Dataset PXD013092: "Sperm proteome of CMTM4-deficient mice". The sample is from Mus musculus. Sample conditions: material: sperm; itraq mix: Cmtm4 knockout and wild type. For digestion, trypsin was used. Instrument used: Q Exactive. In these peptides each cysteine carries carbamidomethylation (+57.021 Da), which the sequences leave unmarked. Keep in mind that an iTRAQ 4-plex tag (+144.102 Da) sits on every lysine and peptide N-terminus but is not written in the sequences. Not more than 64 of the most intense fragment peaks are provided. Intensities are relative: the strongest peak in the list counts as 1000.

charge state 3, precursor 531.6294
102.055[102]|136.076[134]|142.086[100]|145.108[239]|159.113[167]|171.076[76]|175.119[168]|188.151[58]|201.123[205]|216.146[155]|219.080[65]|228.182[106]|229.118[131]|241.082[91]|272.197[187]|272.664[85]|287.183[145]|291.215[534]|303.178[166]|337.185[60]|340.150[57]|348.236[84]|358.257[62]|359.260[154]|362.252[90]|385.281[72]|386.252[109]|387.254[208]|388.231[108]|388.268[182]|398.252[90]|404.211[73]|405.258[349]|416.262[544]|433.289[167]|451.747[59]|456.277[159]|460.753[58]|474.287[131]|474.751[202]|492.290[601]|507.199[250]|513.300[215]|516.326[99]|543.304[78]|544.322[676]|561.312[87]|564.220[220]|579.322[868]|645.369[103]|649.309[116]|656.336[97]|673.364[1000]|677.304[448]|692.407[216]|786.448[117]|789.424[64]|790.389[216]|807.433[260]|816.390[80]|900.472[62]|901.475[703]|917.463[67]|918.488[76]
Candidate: ASLQELDLSSNK - 99%
Precursor error: +0.2 ppm | Explained intensity: 61% | Cleavages seen: 11 of 11 | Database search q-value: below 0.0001 | Protein match: Ribonuclease inhibitor (Rnh1, Q91VI7) | Organism: Mus musculus | Neutral mass: 1591.866 Da
What each peak is:
291.215 → y1
405.258 → y2
492.290 → y3
579.322 → y4
692.407 → y5
807.433 → y6
216.146 → b1
303.178 → b2
416.262 → b3
544.322 → b4
673.364 → b5
786.448 → b6
901.475 → b7
388.231 → y2-NH3
561.312 → y4-H2O
789.424 → y6-H2O
398.252 → b3-H2O
656.336 → b5-NH3
188.151 → a1
388.268 → a3
516.326 → a4
645.369 → a5
201.123 → internal SL
229.118 → internal LD
102.055 → immonium E
145.108 → tag ion